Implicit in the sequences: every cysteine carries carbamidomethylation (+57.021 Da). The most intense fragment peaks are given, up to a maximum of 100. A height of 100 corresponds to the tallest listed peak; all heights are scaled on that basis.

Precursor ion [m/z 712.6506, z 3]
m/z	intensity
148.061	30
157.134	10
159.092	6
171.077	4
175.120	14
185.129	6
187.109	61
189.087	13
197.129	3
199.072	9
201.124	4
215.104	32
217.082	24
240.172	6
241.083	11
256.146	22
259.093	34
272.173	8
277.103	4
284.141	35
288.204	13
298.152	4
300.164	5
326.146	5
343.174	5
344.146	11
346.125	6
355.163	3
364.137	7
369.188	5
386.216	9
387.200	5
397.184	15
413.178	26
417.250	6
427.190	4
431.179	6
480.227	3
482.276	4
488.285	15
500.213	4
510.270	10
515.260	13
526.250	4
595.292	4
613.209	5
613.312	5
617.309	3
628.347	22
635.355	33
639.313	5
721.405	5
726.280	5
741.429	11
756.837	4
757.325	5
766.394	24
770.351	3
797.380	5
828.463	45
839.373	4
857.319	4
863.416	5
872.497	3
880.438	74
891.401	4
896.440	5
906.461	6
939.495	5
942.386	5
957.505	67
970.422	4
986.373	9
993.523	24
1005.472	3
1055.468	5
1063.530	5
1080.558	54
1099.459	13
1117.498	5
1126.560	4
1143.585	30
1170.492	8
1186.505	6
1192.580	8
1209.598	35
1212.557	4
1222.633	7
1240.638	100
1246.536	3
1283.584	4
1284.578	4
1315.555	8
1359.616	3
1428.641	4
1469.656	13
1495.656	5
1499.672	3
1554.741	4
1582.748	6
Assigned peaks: {"y1": 148.061, "y2-H2O": 259.093, "y2": 277.103, "b4-NH3": 326.146, "b4": 343.174, "y3-H2O": 346.125, "y3": 364.137, "b5-NH3": 397.184, "b6-NH3": 510.270, "b7-NH3": 639.313, "b15++": 756.837, "b8-NH3": 770.351, "b12": 1283.584, "b12 13C": 1284.578}
Candidate peptides:
* GGGK[Carbamyl]ALEMIDMHGGDLFSEE | 40%
Measured neutral mass: 2134.930 Da

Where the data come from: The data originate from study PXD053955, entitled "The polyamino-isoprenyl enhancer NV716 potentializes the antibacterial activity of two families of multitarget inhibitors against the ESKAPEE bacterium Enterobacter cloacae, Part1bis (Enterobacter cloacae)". Source organism: Enterobacter cloacae. Sample details: strain: ATCC 23355; material: cell lysate; extract: streptavidin enrichment of click-labelled proteins. The protease here was trypsin. Tandem mass spectra were obtained on Q Exactive Plus. Note that fragments of known charge are reported as if singly charged.